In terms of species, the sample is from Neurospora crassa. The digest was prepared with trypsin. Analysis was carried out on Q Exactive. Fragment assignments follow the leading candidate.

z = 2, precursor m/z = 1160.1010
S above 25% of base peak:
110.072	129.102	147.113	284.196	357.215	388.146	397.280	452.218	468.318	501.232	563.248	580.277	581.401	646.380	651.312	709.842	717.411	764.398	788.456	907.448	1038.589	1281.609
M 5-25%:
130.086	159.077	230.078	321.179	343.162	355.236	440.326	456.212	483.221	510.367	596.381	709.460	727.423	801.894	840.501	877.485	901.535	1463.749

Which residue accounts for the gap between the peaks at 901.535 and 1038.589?
Taking the difference yields 137.054, in agreement with histidine (H), residue mass 137.059.

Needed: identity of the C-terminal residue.
That is lysine (K).

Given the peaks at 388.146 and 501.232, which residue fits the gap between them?
The difference is 113.086, which corresponds to leucine or isoleucine (L/I), residue mass 113.084.

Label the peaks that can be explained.
147.113 is y1, 646.380 is y6, 717.411 is y7, 788.456 is y8, 901.535 is y9, 1038.589 is y10, 1463.749 is y13, 159.077 is b2, 388.146 is b4, 501.232 is b5, 1281.609 is b11, 709.842 is b12++, 801.894 is b14++, 129.102 is y1-H2O, 130.086 is y1-NH3, 357.215 is y3-H2O, 483.221 is b5-H2O, 907.448 is b17-H2O++, 343.162 is int. NDL, 110.072 is immonium H

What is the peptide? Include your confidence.
1. SANDLLNKDFYHLAAGTIEVK: 0.99

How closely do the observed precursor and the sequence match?
Since the calculated m/z is 1160.1026, the error works out to -1.4 ppm.

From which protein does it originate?
Mitochondrial outer membrane protein porin (B7H23.070, P07144), residues 12 to 32.

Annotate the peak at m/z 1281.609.
mz=1281.609; ion=b11; description=the first 11 residues (SANDLLNKDFY), charge 1+

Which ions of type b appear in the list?
b2, b4, b5, b11, b12 and b14.